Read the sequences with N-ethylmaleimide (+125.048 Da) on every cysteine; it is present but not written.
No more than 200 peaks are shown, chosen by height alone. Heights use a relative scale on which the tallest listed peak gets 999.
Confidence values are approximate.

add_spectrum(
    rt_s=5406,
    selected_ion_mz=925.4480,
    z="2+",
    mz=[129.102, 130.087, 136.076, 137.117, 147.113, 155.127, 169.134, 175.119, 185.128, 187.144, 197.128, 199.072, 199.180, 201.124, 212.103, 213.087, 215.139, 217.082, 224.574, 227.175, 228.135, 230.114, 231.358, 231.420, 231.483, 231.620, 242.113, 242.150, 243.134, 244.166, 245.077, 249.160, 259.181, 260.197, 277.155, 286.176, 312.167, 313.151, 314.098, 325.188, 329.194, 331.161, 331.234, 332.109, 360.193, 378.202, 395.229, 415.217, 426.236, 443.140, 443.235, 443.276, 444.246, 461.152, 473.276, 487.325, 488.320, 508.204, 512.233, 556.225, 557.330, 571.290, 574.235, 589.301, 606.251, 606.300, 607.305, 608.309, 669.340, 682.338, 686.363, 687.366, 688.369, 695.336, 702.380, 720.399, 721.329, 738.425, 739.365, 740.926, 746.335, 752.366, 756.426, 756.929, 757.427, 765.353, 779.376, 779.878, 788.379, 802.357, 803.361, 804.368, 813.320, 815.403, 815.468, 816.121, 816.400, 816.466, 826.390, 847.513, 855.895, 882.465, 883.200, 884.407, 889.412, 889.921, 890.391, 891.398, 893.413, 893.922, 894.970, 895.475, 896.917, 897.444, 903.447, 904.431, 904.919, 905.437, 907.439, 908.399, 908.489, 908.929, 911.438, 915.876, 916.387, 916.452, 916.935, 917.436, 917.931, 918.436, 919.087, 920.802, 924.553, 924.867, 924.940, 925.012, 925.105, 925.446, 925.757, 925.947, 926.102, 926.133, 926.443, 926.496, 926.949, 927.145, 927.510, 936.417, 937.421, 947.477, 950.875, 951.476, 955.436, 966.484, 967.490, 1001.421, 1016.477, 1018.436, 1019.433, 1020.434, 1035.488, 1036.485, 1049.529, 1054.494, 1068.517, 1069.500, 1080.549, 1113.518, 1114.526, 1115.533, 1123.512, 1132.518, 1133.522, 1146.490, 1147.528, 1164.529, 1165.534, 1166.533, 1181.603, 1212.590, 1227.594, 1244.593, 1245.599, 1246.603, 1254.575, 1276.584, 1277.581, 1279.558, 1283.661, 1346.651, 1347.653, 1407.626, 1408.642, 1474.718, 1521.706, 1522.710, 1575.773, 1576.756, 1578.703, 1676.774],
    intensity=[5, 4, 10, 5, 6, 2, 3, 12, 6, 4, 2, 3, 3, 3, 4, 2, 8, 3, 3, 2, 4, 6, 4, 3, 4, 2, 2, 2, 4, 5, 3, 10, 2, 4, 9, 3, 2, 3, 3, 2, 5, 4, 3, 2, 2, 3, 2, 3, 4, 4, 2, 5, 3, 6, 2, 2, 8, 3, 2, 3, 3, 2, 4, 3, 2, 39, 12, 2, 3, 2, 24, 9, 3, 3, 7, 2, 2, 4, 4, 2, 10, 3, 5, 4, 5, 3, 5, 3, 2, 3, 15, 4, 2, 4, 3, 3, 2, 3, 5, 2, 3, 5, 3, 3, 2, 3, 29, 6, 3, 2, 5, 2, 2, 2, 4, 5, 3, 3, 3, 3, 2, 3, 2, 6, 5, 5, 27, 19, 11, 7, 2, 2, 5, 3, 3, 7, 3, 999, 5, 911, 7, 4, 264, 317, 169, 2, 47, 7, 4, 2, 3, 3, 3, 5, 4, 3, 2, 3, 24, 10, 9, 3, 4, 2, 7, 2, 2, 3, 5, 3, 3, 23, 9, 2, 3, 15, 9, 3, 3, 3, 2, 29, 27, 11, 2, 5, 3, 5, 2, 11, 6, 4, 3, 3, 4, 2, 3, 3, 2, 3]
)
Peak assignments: Y immonium = 136.076 | y1 = 175.119 | a2 = 259.181 | y3-NH3 = 312.167 | y3 = 329.194 | y4 = 443.235 | b3 = 443.276 | y5 = 606.300 | y5 iso1 = 607.305 | y5 iso2 = 608.309 | b5-NH3 = 669.340 | b5 = 686.363 | b5 iso1 = 687.366 | b5 iso2 = 688.369 | y6 = 721.329 | b6 = 815.403 | b6 iso1 = 816.400 | y14^2 = 855.895 | b7-NH3 = 897.444 | parent-NH3^2 = 916.935 | parent-NH3^2 iso1 = 917.436 | parent-NH3^2 iso2 = 917.931 | parent-NH3^2 iso3 = 918.436 | parent^2 = 925.446 | parent^2 iso1 = 925.947 | parent^2 iso2 = 926.443 | parent^2 iso3 = 926.949 | y8 = 936.417 | y8 iso1 = 937.421 | y9 = 1035.488 | y9 iso1 = 1036.485 | y10 = 1164.529 | y10 iso1 = 1165.534 | y10 iso2 = 1166.533 | b10 = 1244.593 | b10 iso1 = 1245.599 | b10 iso2 = 1246.603 | y11 = 1279.558 | y12 = 1407.626 | b12 = 1521.706 | b12 iso1 = 1522.710
Best match: [+26.0157]-IFRQDEVSQDYNGPR (fair, 80%)

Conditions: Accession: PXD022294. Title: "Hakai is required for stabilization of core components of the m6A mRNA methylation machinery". Sample source (organism): Drosophila melanogaster. Sample details: strain: S2R+; material: cells; silac mix: Hakai knockdown (heavy) vs lacZ control knockdown (light), forward. The digesting enzyme was trypsin. The measurements used Q Exactive Plus as the mass spectrometer and HCD for fragmentation.